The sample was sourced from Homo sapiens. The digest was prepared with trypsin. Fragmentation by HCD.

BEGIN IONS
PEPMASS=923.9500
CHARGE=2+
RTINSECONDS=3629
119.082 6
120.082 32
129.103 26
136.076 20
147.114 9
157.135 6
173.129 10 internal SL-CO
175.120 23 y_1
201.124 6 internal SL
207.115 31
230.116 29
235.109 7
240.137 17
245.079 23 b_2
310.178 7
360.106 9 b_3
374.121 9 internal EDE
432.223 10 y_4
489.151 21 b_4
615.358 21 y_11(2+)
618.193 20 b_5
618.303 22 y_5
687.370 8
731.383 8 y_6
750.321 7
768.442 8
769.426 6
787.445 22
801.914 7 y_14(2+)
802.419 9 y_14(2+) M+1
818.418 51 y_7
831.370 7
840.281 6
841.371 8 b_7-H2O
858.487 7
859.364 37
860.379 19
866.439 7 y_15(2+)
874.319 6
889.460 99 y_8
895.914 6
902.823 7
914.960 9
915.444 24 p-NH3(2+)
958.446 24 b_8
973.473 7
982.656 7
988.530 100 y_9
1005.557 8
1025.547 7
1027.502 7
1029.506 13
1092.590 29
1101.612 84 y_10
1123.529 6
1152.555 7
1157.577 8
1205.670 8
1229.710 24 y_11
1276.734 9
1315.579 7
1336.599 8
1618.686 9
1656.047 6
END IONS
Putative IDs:
1) DEDEEKLVASLWGAER, secure, 99%
Modifications: none
Elemental formula: C79H123N21O30
Calculated monoisotopic mass: 1845.8745 Da
Precursor error: +5.9 ppm
Backbone bonds with an ion: 13 of 15
Measured neutral mass: 1845.885 Da
Order not shown by the fragments: G13-E15